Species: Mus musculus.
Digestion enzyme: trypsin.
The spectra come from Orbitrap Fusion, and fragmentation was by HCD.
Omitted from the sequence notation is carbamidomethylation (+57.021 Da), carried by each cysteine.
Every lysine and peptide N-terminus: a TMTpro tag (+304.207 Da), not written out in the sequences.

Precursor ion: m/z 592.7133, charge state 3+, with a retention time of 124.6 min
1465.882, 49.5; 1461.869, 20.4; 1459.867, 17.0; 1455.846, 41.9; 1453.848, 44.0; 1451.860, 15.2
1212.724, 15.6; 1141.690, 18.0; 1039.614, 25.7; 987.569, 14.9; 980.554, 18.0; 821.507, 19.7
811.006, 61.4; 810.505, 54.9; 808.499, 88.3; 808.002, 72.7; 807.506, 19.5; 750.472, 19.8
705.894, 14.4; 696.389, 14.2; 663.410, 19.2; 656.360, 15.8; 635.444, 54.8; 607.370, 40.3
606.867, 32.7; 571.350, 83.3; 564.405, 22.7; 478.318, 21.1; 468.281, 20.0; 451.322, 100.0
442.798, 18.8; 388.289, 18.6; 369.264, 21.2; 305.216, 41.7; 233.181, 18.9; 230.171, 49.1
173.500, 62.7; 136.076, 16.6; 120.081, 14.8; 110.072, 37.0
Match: KFAADAIK, confident, 99%
Modifications: only the fixed ones
Elemental formula: C64[13C]21H141N13[15N]6O20
Bonds covered: 7 of 7
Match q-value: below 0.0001
Taxon: Mus musculus
Precursor neutral mass: 1775.118 Da
Residues the ladder does not order: none
Fragment matches: 451.322 = y1, 564.405 = y2, 635.444 = y3, 750.472 = y4, 821.507 = y5, 1039.614 = y7, 369.264 = b1^2, 442.798 = b2^2, 478.318 = b3^2, 1141.690 = b5, 571.350 = b5^2, 1212.724 = b6, 606.867 = b6^2, 663.410 = b7^2, 120.081 = immonium F, 305.216 = cleaved tag, 607.370 = b6^2 iso1